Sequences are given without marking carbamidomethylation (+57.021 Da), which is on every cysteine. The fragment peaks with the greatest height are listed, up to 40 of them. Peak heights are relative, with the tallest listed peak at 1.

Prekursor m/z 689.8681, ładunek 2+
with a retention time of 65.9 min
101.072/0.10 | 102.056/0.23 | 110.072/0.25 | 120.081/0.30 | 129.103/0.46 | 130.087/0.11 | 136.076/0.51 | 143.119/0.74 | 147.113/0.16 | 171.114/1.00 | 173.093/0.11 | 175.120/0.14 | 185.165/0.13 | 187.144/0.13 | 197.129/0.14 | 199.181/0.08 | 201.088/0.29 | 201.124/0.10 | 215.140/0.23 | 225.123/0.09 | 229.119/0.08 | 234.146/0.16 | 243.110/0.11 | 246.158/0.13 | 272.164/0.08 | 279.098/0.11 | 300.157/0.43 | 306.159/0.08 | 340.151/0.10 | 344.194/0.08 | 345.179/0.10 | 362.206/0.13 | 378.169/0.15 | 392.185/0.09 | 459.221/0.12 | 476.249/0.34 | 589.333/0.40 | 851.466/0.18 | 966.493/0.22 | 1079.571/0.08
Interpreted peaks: Imm-Q 101.07, Imm-E 102.06, y1-H2O 129.10, y1-NH3 130.09, Imm-Y 136.08, a2 143.12, y1 147.11, b2 171.11, int AE-CO 173.09, int AE 201.09, int LD-CO 201.12, int LD 229.12, y2 234.15, int NQ 243.11, a3 272.16, int DY 279.10, b3 300.16, y3-H2O 344.19, y3-NH3 345.18, y3 362.21, int DYV 378.17, int LDY 392.19, y4-NH3 459.22, y4 476.25, y5 589.33, y7 851.47, y8 966.49, y9 1079.57
Leading candidate: VAELDYVLNQSK
Confidence: 99%
Other possibilities: -
PTMs: none; Error: +5.5 ppm; Bonds covered: 9 of 11; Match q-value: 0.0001; Source protein: SPFH domain / Band 7 family protein (KsCSTR_06140, Q1PZW5); Species: Kuenenia stuttgartiensis; Neutral mass: 1377.722 Da

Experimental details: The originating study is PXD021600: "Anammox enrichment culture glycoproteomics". Organisms in this study: Candidatus Kuenenia stuttgartensis and Candidatus Brocadia sapporoensis. The protein sample was treated with trypsin for digestion. MS/MS on Q Exactive, fragmentation by HCD.